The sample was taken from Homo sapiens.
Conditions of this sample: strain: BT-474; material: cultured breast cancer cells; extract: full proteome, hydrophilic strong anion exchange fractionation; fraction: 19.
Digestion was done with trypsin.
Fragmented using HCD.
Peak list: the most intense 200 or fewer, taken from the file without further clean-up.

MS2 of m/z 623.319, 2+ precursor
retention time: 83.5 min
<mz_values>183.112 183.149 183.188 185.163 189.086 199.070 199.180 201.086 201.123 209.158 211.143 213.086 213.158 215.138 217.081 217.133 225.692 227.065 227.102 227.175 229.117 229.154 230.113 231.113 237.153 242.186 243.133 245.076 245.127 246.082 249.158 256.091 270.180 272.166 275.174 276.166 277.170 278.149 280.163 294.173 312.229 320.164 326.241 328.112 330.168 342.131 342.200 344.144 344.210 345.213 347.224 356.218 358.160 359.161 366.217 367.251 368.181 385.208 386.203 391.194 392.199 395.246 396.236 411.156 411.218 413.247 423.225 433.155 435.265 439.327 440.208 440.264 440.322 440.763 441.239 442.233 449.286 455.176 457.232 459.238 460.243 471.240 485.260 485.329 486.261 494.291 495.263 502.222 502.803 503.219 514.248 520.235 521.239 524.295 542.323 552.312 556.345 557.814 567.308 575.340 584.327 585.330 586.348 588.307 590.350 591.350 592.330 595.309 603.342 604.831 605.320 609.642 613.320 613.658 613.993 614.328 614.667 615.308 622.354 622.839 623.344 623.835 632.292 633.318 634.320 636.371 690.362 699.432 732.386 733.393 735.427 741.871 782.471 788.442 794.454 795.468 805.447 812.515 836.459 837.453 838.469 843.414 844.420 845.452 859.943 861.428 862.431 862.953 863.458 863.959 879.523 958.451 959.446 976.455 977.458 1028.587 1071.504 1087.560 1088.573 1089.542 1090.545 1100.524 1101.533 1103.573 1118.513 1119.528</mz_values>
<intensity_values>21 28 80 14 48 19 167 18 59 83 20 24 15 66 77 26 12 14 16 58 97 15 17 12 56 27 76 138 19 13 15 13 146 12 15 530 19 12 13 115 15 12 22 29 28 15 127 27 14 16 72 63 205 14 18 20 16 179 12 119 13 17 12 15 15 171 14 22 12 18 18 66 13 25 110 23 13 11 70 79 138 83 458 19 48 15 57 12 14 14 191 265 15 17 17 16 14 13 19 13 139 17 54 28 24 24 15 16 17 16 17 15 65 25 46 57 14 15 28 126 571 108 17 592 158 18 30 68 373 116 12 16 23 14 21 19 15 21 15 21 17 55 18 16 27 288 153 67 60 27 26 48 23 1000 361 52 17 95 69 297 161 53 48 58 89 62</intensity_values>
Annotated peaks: 976.455 y8, 633.318 y5, 276.166 y2, 732.386 y6, 977.458 y8 M+1, 1089.542 y9, 861.428 y7, 520.235 y4, 358.160 int IDE, 514.248 b4, 385.208 b3, 1090.545 y9 M+1, 634.320 y5 M+1, 862.431 y7 M+1, 270.180 b2, 245.076 int DE, 342.200 int EVI, 391.194 y3, 733.393 y6 M+1, 229.117 int ID, 217.081 int DT, 243.133 int IE, 215.138 int IE-CO, 613.320 b5, 201.123 int ID-CO, 843.414 y7-H2O, 958.451 y8-H2O, 189.086 int DT-CO, 242.186 a2, 344.144 int DEV, 959.446 y8-H2O M+1, 277.170 y2 M+1, 199.070 int DT-H2O, 844.420 y7-H2O M+1, 595.309 b5-H2O, 521.239 y4 M+1, 615.308 y5-H2O, 213.158 int VI, 359.161 int IDE M+1, 227.065 int DE-H2O, 185.163 int VI-CO, 392.199 y3 M+1, 246.082 int DE M+1, 502.222 y4-H2O
Leading candidate: (+43.01)-LIDEVIEDTR (0.99)
Formula: C52H88N14O21
Theoretical neutral mass: 1244.6248 Da
Matched intensity: 54%
Bond coverage: 8 of 9
Neutral mass: 1244.623 Da